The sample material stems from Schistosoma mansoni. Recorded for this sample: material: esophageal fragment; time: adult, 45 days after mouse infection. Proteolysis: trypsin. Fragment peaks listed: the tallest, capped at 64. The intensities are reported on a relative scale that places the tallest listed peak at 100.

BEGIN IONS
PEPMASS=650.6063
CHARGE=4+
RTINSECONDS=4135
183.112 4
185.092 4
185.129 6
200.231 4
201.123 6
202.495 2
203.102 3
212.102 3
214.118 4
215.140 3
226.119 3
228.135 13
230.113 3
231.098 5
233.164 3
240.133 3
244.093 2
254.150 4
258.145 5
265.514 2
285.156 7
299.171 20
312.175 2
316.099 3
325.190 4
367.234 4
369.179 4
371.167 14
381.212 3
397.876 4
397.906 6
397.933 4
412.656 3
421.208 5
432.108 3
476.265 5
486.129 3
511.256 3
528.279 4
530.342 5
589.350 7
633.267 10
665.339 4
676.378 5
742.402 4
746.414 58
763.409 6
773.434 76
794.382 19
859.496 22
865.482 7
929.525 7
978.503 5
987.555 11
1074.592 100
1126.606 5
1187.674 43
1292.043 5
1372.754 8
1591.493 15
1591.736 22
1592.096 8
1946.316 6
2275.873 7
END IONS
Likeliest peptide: INALTGATESGLVNAISQISEVQKR
Confidence: fairly confident
Modified residues: none; Matched intensity: 52%; Cleavages seen: 10 of 24; Observed mass: 2598.396 Da
Peak assignments: internal IS-18 at 183.112, internal AL at 185.129, internal IS at 201.123, internal TE-28 at 203.102, internal TGA-18 at 212.102, internal VN at 214.118, internal LT at 215.140, b2 at 228.135, internal TGA at 230.113, internal TE at 231.098, internal SGL-18 at 240.133, internal SGL at 258.145, internal VNA at 285.156, b3 at 299.171, y4 at 530.342, b8 at 742.402, y6 at 746.414, y7 at 859.496, y8 at 987.555, y9 at 1074.592, y10 at 1187.674, y12 at 1372.754
Probable second peptide in the scan: YAIC(+57.02)SAIAATGVPSLVMAR (3+, m/z 651.01): y4 at 476.265, y5 at 589.350, y6 at 676.378, y7 at 773.434, y9 at 929.525